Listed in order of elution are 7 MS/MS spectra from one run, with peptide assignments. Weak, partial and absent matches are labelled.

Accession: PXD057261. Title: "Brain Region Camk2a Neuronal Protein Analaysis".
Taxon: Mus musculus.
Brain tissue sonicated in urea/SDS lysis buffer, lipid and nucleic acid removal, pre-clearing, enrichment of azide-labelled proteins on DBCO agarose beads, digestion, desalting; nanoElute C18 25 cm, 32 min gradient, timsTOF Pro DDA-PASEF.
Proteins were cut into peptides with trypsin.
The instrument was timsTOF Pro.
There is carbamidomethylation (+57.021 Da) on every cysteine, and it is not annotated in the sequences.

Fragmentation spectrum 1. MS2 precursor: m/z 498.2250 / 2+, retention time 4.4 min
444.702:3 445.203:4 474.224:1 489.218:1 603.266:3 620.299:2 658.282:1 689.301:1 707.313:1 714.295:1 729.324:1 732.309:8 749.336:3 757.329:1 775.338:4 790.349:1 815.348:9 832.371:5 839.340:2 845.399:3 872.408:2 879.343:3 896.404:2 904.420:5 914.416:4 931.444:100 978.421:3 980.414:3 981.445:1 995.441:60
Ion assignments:
620.299,y4
749.336,y5
474.224,y3-NH3
603.266,y4-NH3
732.309,y5-NH3
832.371,y6-CH4SO
879.343,y6-NH3
757.329,b6-CH4SO
489.218,prec-H2O++
995.441,prec
Top candidate: VM(+15.99)EECRR - 90%
Calculated monoisotopic mass: 994.4324 Da | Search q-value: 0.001 | Protein's organism: Mus musculus

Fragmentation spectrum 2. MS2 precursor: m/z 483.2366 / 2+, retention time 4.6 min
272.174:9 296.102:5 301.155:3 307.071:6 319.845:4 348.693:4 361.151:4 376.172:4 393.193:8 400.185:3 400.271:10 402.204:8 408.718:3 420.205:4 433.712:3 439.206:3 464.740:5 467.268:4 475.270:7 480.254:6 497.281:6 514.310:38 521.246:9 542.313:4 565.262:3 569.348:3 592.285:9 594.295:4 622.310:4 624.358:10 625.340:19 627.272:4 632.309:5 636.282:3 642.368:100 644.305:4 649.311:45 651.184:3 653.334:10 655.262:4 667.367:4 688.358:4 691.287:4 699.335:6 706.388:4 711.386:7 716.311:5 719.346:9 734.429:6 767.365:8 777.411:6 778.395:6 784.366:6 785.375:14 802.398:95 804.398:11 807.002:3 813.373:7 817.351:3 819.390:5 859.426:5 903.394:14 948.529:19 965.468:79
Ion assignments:
272.174,y2
400.271,y3
514.310,y4
642.368,y5
802.398,y6
497.281,y4-NH3
625.340,y5-NH3
785.375,y6-NH3
393.193,y6-NH3++
296.102,a2
965.468,prec
Top candidate: YCQNKPR - 99%
Calculated monoisotopic mass: 964.4549 Da | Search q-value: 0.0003

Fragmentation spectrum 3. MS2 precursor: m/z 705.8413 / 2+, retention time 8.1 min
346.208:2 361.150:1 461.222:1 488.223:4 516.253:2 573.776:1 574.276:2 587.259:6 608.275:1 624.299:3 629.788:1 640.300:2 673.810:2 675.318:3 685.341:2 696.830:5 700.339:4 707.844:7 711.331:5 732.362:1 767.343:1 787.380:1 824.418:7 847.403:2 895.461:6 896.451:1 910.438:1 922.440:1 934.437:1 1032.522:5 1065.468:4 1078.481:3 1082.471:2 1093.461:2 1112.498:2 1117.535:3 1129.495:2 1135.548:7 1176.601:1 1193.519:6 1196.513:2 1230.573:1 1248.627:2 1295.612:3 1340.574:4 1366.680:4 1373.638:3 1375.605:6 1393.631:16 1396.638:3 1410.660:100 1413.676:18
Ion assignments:
346.208,y3
624.299,y5
711.331,y6
824.418,y7
895.461,y8
1032.522,y9
573.776,y10++
587.259,b5
700.339,b6
787.380,b7
1065.468,b9
1193.519,b10
1230.573,y11-NH3
361.150,b3-H2O
696.830,prec-H2O++
1410.660,prec
Top candidate: YTNHALSYDQAK - 99%
Calculated monoisotopic mass: 1409.6575 Da | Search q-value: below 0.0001 | Protein's organism: Mus musculus

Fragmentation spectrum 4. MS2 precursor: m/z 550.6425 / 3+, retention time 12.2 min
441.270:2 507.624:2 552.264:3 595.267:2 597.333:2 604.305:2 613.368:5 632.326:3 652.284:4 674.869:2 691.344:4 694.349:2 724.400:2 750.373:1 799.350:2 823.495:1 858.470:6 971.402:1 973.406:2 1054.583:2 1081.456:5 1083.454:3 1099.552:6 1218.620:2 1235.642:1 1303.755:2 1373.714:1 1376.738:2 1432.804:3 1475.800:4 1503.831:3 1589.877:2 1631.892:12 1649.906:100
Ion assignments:
613.368,y5
507.624,y13+++
632.326,b11++
1376.738,b12
1475.800,b13
1303.755,y11-NH3
1432.804,y12-NH3
1503.831,y13-NH3
1649.906,prec
Top candidate: EAEANRRPLPELVR - 90%
Calculated monoisotopic mass: 1648.9009 Da | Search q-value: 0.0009 | Protein's organism: Mus musculus

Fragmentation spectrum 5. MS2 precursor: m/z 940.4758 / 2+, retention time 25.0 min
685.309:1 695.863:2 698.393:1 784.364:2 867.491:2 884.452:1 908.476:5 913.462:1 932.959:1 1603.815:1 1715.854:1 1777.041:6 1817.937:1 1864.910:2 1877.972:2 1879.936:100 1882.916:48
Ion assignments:
698.393,y6
884.452,y8
695.863,y13++
1715.854,b17-H2O
908.476,prec-CH4SO++
1879.936,prec
Top candidate: GAM(+15.99)LTHGNVVADFSGFLK - 60%

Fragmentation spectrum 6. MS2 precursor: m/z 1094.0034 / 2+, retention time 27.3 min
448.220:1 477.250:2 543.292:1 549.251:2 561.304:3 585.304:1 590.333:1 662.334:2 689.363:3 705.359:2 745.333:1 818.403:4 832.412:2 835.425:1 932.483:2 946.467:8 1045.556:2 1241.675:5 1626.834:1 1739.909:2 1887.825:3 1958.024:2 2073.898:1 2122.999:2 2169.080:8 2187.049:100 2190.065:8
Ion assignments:
477.250,y4
590.333,y5
705.359,y6
932.483,y9
1887.825,y17
2073.898,y18
585.304,b5
745.333,b6
Top candidate: LWVDACSEM(+15.99)FGGLDICAVK - 90%
Calculated monoisotopic mass: 2185.9846 Da | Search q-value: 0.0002 | Protein's organism: Mus musculus
Probable second peptide in the scan: ASAFALQEQPVVNAVIDDATK (2+, m/z 1094.08): b5 448.220, y5 549.251, b6 561.304, y6 662.334, b7 689.363, b8 818.403, b9 946.467, y10 1045.556, y12 1241.675, y15 1626.834, y16 1739.909, y18 1958.024

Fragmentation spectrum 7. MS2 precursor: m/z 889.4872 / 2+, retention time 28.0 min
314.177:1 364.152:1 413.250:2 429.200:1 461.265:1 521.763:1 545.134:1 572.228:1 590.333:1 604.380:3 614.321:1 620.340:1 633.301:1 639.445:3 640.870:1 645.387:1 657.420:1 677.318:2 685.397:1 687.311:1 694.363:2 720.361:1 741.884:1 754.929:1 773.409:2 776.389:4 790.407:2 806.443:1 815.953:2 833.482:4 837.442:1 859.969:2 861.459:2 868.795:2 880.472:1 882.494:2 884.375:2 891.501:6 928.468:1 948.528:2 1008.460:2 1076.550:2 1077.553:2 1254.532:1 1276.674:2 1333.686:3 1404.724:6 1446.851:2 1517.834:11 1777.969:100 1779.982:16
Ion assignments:
604.380,y5
1076.550,y9
1276.674,y11
1404.724,y12
1517.834,y13
815.953,y14++
694.363,y12-NH3++
685.397,b6-NH3
928.468,b8-H2O
880.472,prec-H2O++
1777.969,prec
1077.553,y9 M+1
Top candidate: FLLQSLEDLDTSLRK - 90%
Calculated monoisotopic mass: 1776.9622 Da | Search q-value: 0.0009 | Protein's organism: Mus musculus